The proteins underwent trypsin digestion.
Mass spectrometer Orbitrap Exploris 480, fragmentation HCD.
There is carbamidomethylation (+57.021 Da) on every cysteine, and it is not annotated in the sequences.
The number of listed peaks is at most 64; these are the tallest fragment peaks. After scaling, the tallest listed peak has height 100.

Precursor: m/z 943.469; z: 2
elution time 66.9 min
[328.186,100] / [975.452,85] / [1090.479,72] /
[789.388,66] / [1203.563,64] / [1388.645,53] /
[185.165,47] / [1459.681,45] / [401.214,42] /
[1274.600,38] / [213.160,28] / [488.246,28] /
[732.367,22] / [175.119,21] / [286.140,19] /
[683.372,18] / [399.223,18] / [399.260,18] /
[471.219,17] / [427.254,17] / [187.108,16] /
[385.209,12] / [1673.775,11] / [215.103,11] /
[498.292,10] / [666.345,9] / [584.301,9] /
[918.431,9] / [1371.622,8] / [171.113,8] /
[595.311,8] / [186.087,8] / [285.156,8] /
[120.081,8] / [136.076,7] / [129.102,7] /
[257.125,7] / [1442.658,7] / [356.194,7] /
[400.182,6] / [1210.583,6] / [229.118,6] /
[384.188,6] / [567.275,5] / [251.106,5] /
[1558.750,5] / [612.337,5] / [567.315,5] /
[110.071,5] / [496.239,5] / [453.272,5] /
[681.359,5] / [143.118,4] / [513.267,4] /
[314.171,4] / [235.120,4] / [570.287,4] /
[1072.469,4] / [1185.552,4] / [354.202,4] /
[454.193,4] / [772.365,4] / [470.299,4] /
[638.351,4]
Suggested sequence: VIDVANALDGEGPFSPER (prob. 0.99)
Theoretical neutral mass: 1884.9218 Da
Bond coverage: 14 of 17
Labelled peaks: 328.186 [b3], 975.452 [y9], 1090.479 [y10], 789.388 [y7], 1203.563 [y11], 1388.645 [y13], 185.165 [a2], 1459.681 [y14], 401.214 [y3], 1274.600 [y12], 213.160 [b2], 488.246 [y4], 732.367 [y6], 175.119 [y1], 286.140 [DVA internal], 683.372 [b7], 399.223 [IDVA internal], 399.260 [a4], 471.219 [y4-NH3], 427.254 [b4], 187.108 [DV-CO internal], 1673.775 [y16], 215.103 [DV internal], 498.292 [b5], 666.345 [b7-NH3], 918.431 [y8], 1371.622 [y13-NH3], 171.113 [VA internal], 595.311 [b6-NH3], 186.087 [AN internal], 285.156 [VAN internal], 120.081 [imm. F], 257.125 [ANA internal], 1442.658 [y14-NH3], 356.194 [VANA internal], 400.182 [DVAN internal], 229.118 [ID internal], 384.188 [y3-NH3], 1558.750 [y15], 612.337 [b6], 143.118 [VA-CO internal], 1072.469 [y10-H2O], 1185.552 [y11-H2O], 772.365 [y7-NH3], 470.299 [a5]